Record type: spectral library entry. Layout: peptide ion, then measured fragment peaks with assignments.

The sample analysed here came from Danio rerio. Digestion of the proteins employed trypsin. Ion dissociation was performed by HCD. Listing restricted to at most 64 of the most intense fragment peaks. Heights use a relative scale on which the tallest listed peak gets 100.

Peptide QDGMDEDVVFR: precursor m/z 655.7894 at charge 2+
136.076	9	?
147.113	3	?
154.098	3	?
155.082	4	?
158.093	5	y1-NH3
161.075	4	int(GM-CO)
171.149	3	?
175.119	36	y1
181.061	14	?
189.070	3	int(GM)
190.098	3	?
198.088	18	?
199.072	7	?
216.098	8	a2
217.082	3	int(DE-CO)
226.083	18	b2-H2O
227.067	21	b2-NH3
227.227	4	?
244.093	17	b2
245.078	9	int(DE)
247.075	3	int(MD)
256.093	3	?
283.104	10	b3-H2O
284.088	15	b3-NH3
301.115	14	b3
304.096	6	int(DGM)
305.161	12	y2-NH3
321.120	17	?
322.188	29	y2
338.146	3	?
339.130	41	?
342.093	3	int(DED-H2O)
344.144	2	int(EDV)
360.104	9	int(DED)
386.150	4	?
397.118	3	?
404.229	5	y3-NH3
414.145	5	b4-H2O
415.128	8	b4-NH3
421.256	33	y3
459.172	5	int(DEDV)
484.151	4	?
512.145	4	?
520.325	51	y4
529.172	13	b5-H2O
530.156	11	b5-NH3
548.167	3	?
635.352	44	y5
637.778	10	?
646.784	67	parent-H2O^2+
746.385	14	y6-H2O
756.214	2	?
764.395	61	y6
773.241	11	b7-H2O
774.233	4	b7-NH3
861.412	10	y7-H2O
872.310	5	b8-H2O
879.422	100	y7
889.406	4	?
971.380	3	b9-H2O
1010.463	15	y8
1067.485	65	y9
1164.512	2	?
1182.511	28	y10
Reliability: secure, 99%